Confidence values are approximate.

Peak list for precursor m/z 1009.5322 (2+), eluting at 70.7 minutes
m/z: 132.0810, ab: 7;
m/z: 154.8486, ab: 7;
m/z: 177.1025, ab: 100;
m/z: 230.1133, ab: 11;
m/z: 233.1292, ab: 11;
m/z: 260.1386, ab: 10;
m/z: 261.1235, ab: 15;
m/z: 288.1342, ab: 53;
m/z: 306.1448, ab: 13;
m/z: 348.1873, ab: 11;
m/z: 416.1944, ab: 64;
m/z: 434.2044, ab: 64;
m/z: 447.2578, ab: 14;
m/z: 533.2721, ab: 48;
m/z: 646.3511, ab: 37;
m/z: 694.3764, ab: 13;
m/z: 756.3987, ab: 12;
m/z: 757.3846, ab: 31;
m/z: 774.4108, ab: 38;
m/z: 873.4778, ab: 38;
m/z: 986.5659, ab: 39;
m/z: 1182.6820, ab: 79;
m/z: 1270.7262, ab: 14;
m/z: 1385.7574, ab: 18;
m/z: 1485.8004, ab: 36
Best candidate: [Carbamidomethyl]-FTQVTDSPVLVQAQVNSK
Match confidence: likely
Neutral mass: 2017.050 Da
Explained peaks:
m/z: 132.0810, ab: 7, ann: n/a;
m/z: 154.8486, ab: 7, ann: n/a;
m/z: 177.1025, ab: 100, ann: a1;
m/z: 230.1133, ab: 11, ann: internal-TQ;
m/z: 233.1292, ab: 11, ann: n/a;
m/z: 260.1386, ab: 10, ann: n/a;
m/z: 261.1235, ab: 15, ann: n/a;
m/z: 288.1342, ab: 53, ann: b2-H2O;
m/z: 306.1448, ab: 13, ann: b2;
m/z: 348.1873, ab: 11, ann: y3;
m/z: 416.1944, ab: 64, ann: b3-H2O;
m/z: 434.2044, ab: 64, ann: b3;
m/z: 447.2578, ab: 14, ann: y4;
m/z: 533.2721, ab: 48, ann: b4;
m/z: 646.3511, ab: 37, ann: y6;
m/z: 694.3764, ab: 13, ann: n/a;
m/z: 756.3987, ab: 12, ann: y7-H2O;
m/z: 757.3846, ab: 31, ann: y7-NH3;
m/z: 774.4108, ab: 38, ann: y7;
m/z: 873.4778, ab: 38, ann: y8;
m/z: 986.5659, ab: 39, ann: y9;
m/z: 1182.6820, ab: 79, ann: y11;
m/z: 1270.7262, ab: 14, ann: n/a;
m/z: 1385.7574, ab: 18, ann: n/a;
m/z: 1485.8004, ab: 36, ann: y14

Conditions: Source organism: Mus musculus. Laser microdissection of type I and II soleus fiber sarcoplasm; formic acid lysis, reduction/alkylation, tryptic digestion; ~200 ng peptides on UltiMate 3000 nano LC coupled to Q Exactive, label-free DDA; Mascot search, spectral counting. Sample details: material: soleus muscle fiber sarcoplasm, laser-microdissected; extract: tryptic digest. The protein sample was treated with trypsin for digestion. Analysis was carried out on Q Exactive.